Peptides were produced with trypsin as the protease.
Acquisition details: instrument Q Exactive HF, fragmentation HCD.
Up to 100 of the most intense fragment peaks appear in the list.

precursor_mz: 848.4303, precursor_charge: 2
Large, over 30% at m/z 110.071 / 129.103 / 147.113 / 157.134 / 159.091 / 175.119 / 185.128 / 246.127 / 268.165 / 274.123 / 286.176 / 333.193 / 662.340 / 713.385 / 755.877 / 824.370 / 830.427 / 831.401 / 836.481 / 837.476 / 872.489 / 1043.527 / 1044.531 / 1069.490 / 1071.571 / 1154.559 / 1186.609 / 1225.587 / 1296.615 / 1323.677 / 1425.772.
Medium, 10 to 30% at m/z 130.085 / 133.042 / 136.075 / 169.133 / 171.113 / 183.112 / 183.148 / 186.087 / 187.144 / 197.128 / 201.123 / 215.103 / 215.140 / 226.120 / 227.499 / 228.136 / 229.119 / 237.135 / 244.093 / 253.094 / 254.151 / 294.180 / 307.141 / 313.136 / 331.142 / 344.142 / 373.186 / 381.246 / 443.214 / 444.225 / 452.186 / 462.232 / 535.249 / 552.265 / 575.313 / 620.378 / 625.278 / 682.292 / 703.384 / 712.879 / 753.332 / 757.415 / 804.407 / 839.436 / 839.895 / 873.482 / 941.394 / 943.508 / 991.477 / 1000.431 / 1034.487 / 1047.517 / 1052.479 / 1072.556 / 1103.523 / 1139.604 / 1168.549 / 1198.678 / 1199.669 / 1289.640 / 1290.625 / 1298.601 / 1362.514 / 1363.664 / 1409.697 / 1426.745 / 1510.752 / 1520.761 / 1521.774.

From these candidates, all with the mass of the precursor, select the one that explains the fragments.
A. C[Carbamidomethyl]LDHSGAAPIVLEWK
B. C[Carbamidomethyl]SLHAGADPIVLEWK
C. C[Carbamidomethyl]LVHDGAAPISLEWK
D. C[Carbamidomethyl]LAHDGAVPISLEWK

Option C.

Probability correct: 0.99
Ions assigned: 824.370: b8, 662.340: y5, 129.103: y1-18, 110.071: imm(H), 159.091: imm(W), 274.123: b2, 333.193: y2, 147.113: y1, 246.127: a2, 1071.571: y10, 1186.609: y11, 872.489: y7, 1323.677: y12, 753.332: b7, 1363.664: b13, 444.225: y3-18, 839.436: prec-18^2, 373.186: b3, 943.508: y8, 130.085: y1-17, 625.278: b5, 552.265: b11-18^2, 1103.523: b11-18, 575.313: y4, 244.093: internal DGA, 682.292: b6, 757.415: y6-18, 133.042: a1, 462.232: y3